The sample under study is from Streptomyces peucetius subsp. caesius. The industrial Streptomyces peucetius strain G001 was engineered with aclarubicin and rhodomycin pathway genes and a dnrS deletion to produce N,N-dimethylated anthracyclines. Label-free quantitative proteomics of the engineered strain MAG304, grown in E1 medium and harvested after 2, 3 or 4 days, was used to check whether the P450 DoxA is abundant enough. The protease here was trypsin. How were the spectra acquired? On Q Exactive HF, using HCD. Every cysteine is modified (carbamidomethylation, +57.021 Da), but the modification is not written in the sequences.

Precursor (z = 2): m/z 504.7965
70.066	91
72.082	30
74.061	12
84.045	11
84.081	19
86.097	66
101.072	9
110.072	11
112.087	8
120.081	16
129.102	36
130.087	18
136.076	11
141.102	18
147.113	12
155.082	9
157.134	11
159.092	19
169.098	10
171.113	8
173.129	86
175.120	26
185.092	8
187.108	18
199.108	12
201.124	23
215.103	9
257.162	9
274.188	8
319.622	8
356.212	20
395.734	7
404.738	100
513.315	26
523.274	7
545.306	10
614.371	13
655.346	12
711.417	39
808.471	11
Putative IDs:
1) SLPPTPLQR (99%)
Molecular formula: C45H77N13O13
Calculated mass: 1007.5764 Da
Precursor mass error: +2.0 ppm
Bonds covered: 5 of 8
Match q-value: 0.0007
Protein: Amino acid ABC transporter permease (OGH68_24615, A0ABY6IBF1)
Protein positions: 299-307
Taxon: Streptomyces peucetius
Precursor neutral mass: 1007.578 Da
Residues the ladder does not order: S1-L2, P6-Q8
Assignments: 70.066 (imm(P)), 74.061 (imm(T)), 84.045 (imm(Q-NH3)), 86.097 (imm(L/I)), 101.072 (imm(Q)), 112.087 (imm(R-NH3)), 171.113 (int PT-CO), 173.129 (a2), 175.120 (y1), 199.108 (int PT), 201.124 (b2), 257.162 (y4++), 356.212 (y6++), 395.734 (y7-H2O++), 404.738 (y7++), 513.315 (y4), 614.371 (y5), 711.417 (y6), 808.471 (y7)